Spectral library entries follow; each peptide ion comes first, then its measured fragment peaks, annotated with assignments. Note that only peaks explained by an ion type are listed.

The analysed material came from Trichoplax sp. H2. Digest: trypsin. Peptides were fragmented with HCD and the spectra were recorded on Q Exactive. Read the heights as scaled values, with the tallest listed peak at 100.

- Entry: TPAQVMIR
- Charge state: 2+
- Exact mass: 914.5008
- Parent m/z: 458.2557
|idx|M/Z|rel_int|Ion|
|:---|:---|:---|:---|
|1|70.066|49|immonium P|
|2|72.081|22|immonium V|
|3|74.061|12|a1|
|4|84.045|8|immonium Q-NH3|
|5|86.097|100|immonium L/I|
|6|101.071|6|immonium Q|
|7|112.087|2|immonium R-NH3|
|8|141.102|9|int(PA-CO)|
|9|158.091|3|y1-NH3|
|10|169.097|7|int(PA)|
|11|171.113|20|a2|
|12|175.119|20|y1|
|13|199.108|12|b2|
|14|270.146|2|b3|
|15|288.204|3|y2|
|16|297.155|3|int(PAQ)|
|17|399.221|3|y7-NH3^2+|
|18|407.733|24|y7^2+|
|19|419.244|4|y3|
|20|518.311|10|y4|
|21|646.375|12|y5|
|22|717.402|14|y6|
Confidence in the match: 99%

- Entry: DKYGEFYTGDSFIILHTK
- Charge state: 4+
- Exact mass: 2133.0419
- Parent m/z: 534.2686
|idx|M/Z|rel_int|Ion|
|:---|:---|:---|:---|
|1|147.112|64|y1|
|2|226.118|45|b2-H2O|
|3|244.128|25|b2|
|4|248.160|35|y2|
|5|274.101|30|int(TGD)|
|6|350.133|24|int(YGE)|
|7|364.233|18|int(ILH)|
|8|367.204|33|y3-H2O|
|9|385.216|70|y3|
|10|480.286|21|y4-H2O|
|11|498.299|82|y4|
|12|593.252|30|b5|
|13|611.386|100|y5|
|14|616.332|26|y11^2+|
|15|663.326|81|b17^3+|
|16|722.315|18|b6-H2O|
|17|724.467|52|y6|
|18|740.315|40|b6|
|19|958.568|21|y8|
Confidence in the match: 99%

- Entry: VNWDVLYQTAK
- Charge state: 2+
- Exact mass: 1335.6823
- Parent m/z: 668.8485
|idx|M/Z|rel_int|Ion|
|:---|:---|:---|:---|
|1|101.071|35|immonium Q|
|2|129.102|50|y1-H2O|
|3|130.086|33|y1-NH3|
|4|136.076|100|immonium Y|
|5|147.113|51|y1|
|6|159.091|87|immonium W|
|7|186.123|29|a2|
|8|197.092|35|b2-NH3|
|9|200.139|14|y2-H2O|
|10|201.122|20|y2-NH3|
|11|214.118|100|b2|
|12|218.149|50|y2|
|13|319.198|30|y3|
|14|430.230|9|y4-NH3|
|15|447.252|23|y4|
|16|498.195|28|b4-NH3|
|17|610.317|34|y5|
|18|723.398|40|y6|
|19|822.467|41|y7|
|20|937.493|44|y8|
|21|1123.568|34|y9|
Confidence in the match: 99%